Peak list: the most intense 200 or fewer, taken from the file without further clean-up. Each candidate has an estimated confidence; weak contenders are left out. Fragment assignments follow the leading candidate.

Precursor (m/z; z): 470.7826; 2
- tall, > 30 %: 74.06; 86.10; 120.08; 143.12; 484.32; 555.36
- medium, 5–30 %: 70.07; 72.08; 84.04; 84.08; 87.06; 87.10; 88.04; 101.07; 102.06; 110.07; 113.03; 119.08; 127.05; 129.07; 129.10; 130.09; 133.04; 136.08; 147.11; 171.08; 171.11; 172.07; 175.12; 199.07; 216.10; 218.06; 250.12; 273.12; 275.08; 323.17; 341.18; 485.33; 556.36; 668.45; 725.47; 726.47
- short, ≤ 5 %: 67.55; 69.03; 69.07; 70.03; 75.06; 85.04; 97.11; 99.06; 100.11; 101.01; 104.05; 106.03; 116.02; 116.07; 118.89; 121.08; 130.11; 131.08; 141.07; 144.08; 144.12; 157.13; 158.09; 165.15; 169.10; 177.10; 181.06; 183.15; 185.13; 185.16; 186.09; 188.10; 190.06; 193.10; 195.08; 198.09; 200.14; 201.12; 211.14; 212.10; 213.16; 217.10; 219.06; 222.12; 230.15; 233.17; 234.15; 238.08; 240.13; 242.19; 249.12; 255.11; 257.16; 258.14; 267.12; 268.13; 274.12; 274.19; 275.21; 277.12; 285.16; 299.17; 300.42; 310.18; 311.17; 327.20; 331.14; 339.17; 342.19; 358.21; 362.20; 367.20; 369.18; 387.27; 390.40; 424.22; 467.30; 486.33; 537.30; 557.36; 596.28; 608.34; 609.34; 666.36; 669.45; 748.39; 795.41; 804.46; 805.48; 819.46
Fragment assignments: 175.12: y1 +R | 274.19: y2 +V | 387.27: y3 +L | 484.32: y4 +P | 555.36: y5 +A | 668.45: y6 +L | 725.47: y7 +G | 216.10: b2 +TN | 273.12: b3 +G | 158.09: y1-NH3 | 257.16: y2-NH3 | 467.30: y4-NH3 | 198.09: b2-H2O | 199.07: b2-NH3 | 255.11: b3-H2O | 369.18: b4-NH3 | 74.06: a1 | 188.10: a2 | 143.12: int. GL-CO | 144.08: int. NG-CO | 157.13: int. LA-CO | 169.10: int. AP | 171.11: int. GL | 172.07: int. NG | 183.15: int. PL-CO | 185.13: int. LA | 185.16: int. LV-CO | 211.14: int. PL | 213.16: int. LV | 285.16: int. NGL | 70.07: P immonium | 72.08: V immonium | 86.10: L/I immonium | 87.06: N immonium | 87.10: L/I immonium isotope | 144.12: int. GL-CO isotope | 217.10: b2 isotope | 274.12: b3 isotope | 485.33: y4 isotope | 486.33: y4 2nd isotope | 556.36: y5 isotope | 669.45: y6 isotope | 726.47: y7 isotope
Proposed peptide: TNGLAPLVR
Certainty: 99%
Competing matches: none in contention
Formula: C41H73N13O12 | Theoretical neutral mass: 939.5502 Da | Mass error: +0.5 ppm | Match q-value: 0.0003 | Source protein: 3,4-dihydroxy-2-butanone 4-phosphate synthase (ribB, A0AAE5P1Y5) | Precursor neutral mass: 939.551 Da | Order not fixed by the main ion series: T1-N2

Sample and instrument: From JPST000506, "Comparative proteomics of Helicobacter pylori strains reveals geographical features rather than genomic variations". The sample: organism: Helicobacter pylori. The protein sample was treated with trypsin for digestion.